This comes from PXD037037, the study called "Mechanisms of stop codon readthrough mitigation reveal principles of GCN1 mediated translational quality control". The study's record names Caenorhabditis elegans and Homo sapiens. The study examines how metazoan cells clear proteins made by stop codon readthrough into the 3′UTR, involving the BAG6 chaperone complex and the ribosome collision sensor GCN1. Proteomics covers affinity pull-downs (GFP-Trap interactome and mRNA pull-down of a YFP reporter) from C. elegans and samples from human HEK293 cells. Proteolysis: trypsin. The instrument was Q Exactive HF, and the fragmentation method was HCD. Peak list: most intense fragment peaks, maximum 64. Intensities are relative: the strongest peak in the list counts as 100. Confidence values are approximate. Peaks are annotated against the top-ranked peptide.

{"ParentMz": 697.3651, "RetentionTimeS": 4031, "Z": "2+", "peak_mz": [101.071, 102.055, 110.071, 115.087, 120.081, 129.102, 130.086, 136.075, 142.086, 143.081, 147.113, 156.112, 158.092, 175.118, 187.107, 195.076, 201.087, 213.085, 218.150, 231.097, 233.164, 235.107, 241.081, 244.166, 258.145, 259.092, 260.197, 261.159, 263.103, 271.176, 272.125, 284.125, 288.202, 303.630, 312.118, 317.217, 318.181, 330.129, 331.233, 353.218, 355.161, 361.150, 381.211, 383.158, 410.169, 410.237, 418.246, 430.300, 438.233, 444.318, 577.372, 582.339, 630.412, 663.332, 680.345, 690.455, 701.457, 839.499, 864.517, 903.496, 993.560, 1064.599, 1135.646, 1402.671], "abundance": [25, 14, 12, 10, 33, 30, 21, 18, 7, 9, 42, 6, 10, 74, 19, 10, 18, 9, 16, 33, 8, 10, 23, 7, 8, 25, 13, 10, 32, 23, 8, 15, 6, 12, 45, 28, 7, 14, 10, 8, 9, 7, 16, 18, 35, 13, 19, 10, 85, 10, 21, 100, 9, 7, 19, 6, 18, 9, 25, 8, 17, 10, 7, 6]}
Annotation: y(1) at 147.11, y(2) at 218.15, y(3) at 331.23, y(4) at 444.32, y(5) at 630.41, y(6) at 701.46, y(7) at 864.52, y(8) at 993.56, y(9) at 1064.60, b(2) at 259.09, b(3) at 330.13, y(1)-H2O at 129.10, y(1)-NH3 at 130.09, b(2)-H2O at 241.08, b(3)-H2O at 312.12, b(4)-H2O at 383.16, a(1) at 102.06, a(2) at 231.10, internal-EAA at 272.13, imm Y at 136.08
Candidates, best first:
  EEAAEYAK[Carboxymethyl]LLAK 75%
Observed mass: 1392.716 Da